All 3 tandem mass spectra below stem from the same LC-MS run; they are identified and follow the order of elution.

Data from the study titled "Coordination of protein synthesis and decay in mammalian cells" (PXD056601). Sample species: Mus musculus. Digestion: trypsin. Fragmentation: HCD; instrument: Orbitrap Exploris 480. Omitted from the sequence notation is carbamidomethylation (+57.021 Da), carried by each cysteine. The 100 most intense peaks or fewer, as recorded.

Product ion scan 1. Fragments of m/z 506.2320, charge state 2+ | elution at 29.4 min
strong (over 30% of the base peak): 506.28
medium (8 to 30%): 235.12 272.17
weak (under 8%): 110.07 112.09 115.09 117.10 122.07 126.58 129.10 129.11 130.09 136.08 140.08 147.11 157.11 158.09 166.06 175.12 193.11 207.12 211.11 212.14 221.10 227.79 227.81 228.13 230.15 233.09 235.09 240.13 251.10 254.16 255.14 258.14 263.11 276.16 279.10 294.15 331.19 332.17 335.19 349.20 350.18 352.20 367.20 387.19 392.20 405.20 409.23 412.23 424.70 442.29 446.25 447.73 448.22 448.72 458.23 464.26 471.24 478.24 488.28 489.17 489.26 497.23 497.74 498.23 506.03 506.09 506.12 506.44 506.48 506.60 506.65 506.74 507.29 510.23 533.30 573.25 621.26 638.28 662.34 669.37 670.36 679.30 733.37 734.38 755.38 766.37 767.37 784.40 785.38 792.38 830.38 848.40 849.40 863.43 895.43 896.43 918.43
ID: YDAEKEEK
Estimated confidence: 90%
Also possible: none
Assigned peaks: y1 at 147.11; y2 at 276.16; y3 at 405.20; y4 at 533.30; y5 at 662.34; y6 at 733.37; y7 at 848.40; y7^2 at 424.70; b2 at 279.10; y1-H2O at 129.10; y1-NH3 at 130.09; y2-H2O at 258.14; y3-H2O at 387.19; y7-H2O at 830.38; a2 at 251.10; imm(Y) at 136.08; y6 13C at 734.38; y7 13C at 849.40

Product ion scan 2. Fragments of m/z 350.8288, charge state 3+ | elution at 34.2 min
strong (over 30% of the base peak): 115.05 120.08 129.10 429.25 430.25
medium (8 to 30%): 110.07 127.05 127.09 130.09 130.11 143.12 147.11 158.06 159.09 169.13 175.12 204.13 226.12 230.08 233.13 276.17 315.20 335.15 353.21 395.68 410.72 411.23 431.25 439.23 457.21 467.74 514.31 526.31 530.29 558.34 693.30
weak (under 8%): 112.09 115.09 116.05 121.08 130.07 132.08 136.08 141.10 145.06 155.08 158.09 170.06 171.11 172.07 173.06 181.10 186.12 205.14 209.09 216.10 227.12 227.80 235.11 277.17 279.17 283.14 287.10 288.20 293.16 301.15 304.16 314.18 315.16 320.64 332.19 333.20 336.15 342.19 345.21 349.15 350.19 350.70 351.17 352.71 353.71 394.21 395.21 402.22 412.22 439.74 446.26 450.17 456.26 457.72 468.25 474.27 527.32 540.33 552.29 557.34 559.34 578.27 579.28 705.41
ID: M(+15.99)LPDKDCR
Estimated confidence: 90%
Also possible: none
Assigned peaks: y1 at 175.12; y2 at 335.15; y3 at 450.17; y4 at 578.27; y5 at 693.30; y6^2 at 395.68; b5^2 at 301.15; y1-NH3 at 158.09; a2 at 233.13; imm(R-NH3) at 112.09; y2 13C at 336.15
Probable second peptide in the scan: GGGGDFKPQGK/3 at m/z 349.85, with b2 at 115.05; y1 at 147.11; b3 at 172.07; y2 at 204.13; y3 at 332.19; y4 at 429.25; y5 at 557.34

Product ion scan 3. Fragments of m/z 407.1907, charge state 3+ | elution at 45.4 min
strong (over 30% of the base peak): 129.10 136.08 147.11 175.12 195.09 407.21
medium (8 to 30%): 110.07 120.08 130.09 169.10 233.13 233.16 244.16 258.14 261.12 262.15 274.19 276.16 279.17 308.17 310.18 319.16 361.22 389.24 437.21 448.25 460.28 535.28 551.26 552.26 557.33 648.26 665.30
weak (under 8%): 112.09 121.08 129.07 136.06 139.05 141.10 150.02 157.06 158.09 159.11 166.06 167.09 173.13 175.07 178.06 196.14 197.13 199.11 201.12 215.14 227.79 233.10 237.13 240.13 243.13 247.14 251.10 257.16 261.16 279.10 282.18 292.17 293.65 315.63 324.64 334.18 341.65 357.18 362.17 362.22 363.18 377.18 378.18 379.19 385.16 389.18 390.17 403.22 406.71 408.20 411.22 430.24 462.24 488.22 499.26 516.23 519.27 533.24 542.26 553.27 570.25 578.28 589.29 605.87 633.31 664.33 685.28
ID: KYDYDSSSVR
Estimated confidence: 99%
Also possible: none
Assigned peaks: y1 at 175.12; y2 at 274.19; y3 at 361.22; y4 at 448.25; y5 at 535.28; b2 at 292.17; b4 at 570.25; b5 at 685.28; y1-NH3 at 158.09; y2-NH3 at 257.16; y4-H2O at 430.24; b3-H2O at 389.18; a4 at 542.26; imm(R-NH3) at 112.09; imm(Y) at 136.08; y3 13C at 362.22
Probable second peptide in the scan: GHLENNPALEK/3 at m/z 407.88, with y1 at 147.11; b2 at 195.09; y2 at 276.16; b3 at 308.17; y3 at 389.24; b4 at 437.21; y4 at 460.28; b5 at 551.26; y5 at 557.33; b6 at 665.30